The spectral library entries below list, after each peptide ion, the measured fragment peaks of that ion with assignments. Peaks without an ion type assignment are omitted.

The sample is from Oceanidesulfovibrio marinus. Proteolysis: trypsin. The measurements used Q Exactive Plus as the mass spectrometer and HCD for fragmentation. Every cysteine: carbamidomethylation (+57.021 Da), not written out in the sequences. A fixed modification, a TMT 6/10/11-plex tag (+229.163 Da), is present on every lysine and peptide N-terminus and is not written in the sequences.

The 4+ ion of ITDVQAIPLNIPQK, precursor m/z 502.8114
101.071 / 12 <immonium Q>, 230.170 / 13 <whole tag>
292.683 / 8 <y(3)-NH3++>, 301.196 / 46 <y(3)++>
325.186 / 73 <int(PLN)>, 343.254 / 5 <b(1)>
376.275 / 37 <y(1)>, 438.270 / 17 <int(IPLN)>
487.304 / 7 <y(2)-NH3>, 519.828 / 6 <y(7)++>
559.328 / 58 <b(3)>, 601.386 / 100 <y(3)>
658.396 / 25 <b(4)>, 714.471 / 4 <y(4)>
786.452 / 15 <b(5)>, 828.513 / 4 <y(5)>
857.492 / 35 <b(6)>, 970.577 / 14 <b(7)>
Match probability: 99%

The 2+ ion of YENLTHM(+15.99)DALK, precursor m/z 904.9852
230.170 / 11 <whole tag>, 365.237 / 2 <a(1)>
376.275 / 11 <y(1)>, 393.233 / 4 <b(1)>
489.359 / 3 <y(2)>, 522.275 / 6 <b(2)>
560.396 / 15 <y(3)>, 608.323 / 1 <a(3)>
636.319 / 4 <b(3)>, 675.422 / 3 <y(4)>
721.406 / 1 <a(4)>, 749.402 / 5 <b(4)>
758.461 / 3 <y(5)-CH4SO>, 822.460 / 2 <y(5)>
850.451 / 5 <b(5)>, 872.985 / 100 <prec-CH4SO++>
895.522 / 3 <y(6)-CH4SO>, 895.980 / 4 <prec-H2O++>
959.516 / 6 <y(6)>, 987.513 / 3 <b(6)>
996.569 / 3 <y(7)-CH4SO>, 1060.571 / 1 <y(7)>
1185.574 / 4 <b(8)-CH4SO>, 1249.575 / 2 <b(8)>
1369.696 / 1 <b(10)-CH4SO>, 1433.697 / 1 <b(10)>
Match probability: 99%

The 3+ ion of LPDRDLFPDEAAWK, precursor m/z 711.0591
120.081 / 68 <immonium F>, 159.091 / 17 <immonium W>
230.170 / 100 <whole tag>, 315.259 / 27 <a(1)>
343.254 / 60 <b(1)>, 376.275 / 86 <y(1)>
413.734 / 44 <b(5)++>, 543.810 / 25 <b(7)++>
555.335 / 24 <b(3)>, 562.354 / 46 <y(2)>
633.392 / 30 <y(3)>, 649.850 / 99 <b(9)++>
704.429 / 23 <y(4)>, 705.054 / 13 <prec-H2O+++>
714.370 / 29 <b(10)++>, 749.890 / 17 <b(11)++>
785.410 / 22 <b(12)++>, 788.921 / 21 <y(11)++>
809.435 / 12 <b(5)-NH3>, 833.471 / 53 <y(5)>
894.959 / 44 <y(13)++>, 922.518 / 13 <b(6)-NH3>
1045.551 / 29 <y(7)>, 1086.609 / 12 <b(7)>
Match probability: 99%